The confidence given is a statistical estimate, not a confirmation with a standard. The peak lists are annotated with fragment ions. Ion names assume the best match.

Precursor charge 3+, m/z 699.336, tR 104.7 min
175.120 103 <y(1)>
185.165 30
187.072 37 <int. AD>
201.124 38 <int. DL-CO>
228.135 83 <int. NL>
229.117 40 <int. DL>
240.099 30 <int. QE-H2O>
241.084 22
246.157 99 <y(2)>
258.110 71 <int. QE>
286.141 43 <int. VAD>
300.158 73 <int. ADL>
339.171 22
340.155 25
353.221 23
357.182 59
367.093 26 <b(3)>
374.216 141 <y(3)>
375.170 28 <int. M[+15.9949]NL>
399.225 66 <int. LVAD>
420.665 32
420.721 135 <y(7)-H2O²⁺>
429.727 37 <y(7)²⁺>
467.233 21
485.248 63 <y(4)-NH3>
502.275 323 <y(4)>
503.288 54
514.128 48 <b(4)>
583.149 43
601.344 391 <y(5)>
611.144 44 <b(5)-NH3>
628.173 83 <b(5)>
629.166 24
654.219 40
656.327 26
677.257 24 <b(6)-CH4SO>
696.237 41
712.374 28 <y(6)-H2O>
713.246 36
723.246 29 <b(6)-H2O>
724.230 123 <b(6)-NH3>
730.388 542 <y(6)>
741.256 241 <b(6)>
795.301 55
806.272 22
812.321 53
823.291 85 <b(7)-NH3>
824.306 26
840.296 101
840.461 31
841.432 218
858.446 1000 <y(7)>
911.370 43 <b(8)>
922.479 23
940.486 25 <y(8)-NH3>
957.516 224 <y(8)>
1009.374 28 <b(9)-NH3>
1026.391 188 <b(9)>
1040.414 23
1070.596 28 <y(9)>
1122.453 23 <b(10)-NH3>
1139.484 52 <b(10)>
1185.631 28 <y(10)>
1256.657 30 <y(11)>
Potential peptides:
- SC[+47.9847]QM[+15.9949]NLVADLVQEVQQAR | 85%
PTMs: trioxidation on C2 and oxidation on M4
Chemical formula: C83H142N26O33S2
Theoretical neutral mass: 2094.9674 Da
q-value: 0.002
Taxon: Homo sapiens

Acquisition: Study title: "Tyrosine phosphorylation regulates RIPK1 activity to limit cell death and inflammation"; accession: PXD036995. Source species: Homo sapiens. Sample details: strain: HEK293T; material: cells; genotype: overexpression of Flag-tagged human RIPK1; treatment: anti-Flag pull-down of Flag-RIPK1; extract: anti-Flag immunoprecipitate, in-gel tryptic digest. For digestion, trypsin was used. Recorded with HCD fragmentation (instrument: Orbitrap Fusion).